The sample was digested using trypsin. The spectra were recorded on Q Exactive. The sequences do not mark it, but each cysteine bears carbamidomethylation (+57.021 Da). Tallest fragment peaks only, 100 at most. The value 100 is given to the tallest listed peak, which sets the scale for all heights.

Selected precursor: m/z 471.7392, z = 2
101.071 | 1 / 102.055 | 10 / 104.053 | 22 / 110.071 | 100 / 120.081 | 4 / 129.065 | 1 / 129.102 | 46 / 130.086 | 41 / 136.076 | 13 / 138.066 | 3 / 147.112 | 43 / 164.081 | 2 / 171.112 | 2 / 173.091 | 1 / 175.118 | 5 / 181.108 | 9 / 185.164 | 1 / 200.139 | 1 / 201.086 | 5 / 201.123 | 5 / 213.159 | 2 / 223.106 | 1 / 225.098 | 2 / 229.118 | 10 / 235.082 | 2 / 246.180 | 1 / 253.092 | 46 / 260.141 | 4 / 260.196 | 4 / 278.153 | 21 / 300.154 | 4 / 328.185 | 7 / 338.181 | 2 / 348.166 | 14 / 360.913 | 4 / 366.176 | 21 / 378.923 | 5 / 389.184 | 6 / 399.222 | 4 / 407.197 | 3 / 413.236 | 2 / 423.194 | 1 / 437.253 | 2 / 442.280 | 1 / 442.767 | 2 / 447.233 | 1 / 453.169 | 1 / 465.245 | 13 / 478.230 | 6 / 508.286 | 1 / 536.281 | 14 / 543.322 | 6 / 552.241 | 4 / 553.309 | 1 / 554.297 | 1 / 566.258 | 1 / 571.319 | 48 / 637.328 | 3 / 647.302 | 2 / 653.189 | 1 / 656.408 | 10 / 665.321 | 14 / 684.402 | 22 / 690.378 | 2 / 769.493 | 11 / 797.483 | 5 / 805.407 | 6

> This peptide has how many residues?
Length: 8 residues.

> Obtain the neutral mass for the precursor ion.
The neutral mass is 941.464 Da, from (m/z − 1.00728) × 2.

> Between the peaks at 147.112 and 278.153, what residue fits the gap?
The gap comes to 131.041. The residue that fits is methionine (M), residue mass 131.040.

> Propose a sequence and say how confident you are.
HDIVAEMK (near certain)

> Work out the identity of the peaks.
immonium E at 102.055, immonium M at 104.053, immonium H at 110.071, y1-H2O at 129.102, y1-NH3 at 130.086, y1 at 147.112, VA internal at 171.112, AE-CO internal at 173.091, IV-CO internal at 185.164, AE internal at 201.086, DI-CO internal at 201.123, IV internal at 213.159, a2 at 225.098, DI internal at 229.118, b2-H2O at 235.082, b2 at 253.092, y2-H2O at 260.141, y2 at 278.153, VAE internal at 300.154, DIV internal at 328.185, a3 at 338.181, b3-H2O at 348.166, b3 at 366.176, y3-H2O at 389.184, DIVA internal at 399.222, y3 at 407.197, IVAE internal at 413.236, b4-H2O at 447.233, b4 at 465.245, y4 at 478.230, a5 at 508.286, b5 at 536.281, a6 at 637.328, b6 at 665.321, y6 at 690.378, y7 at 805.407

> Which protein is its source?
Flagellar assembly factor FliW (fliW, A0AA87THM8, Treponema medium), residues 135 to 142.

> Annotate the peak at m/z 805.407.
m/z 805.407 is due to y7, that is, the last 7 residues (DIVAEMK), charge 1+.

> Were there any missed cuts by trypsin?
No, none.

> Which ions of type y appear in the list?
y1, y2, y3, y4, y6 and y7.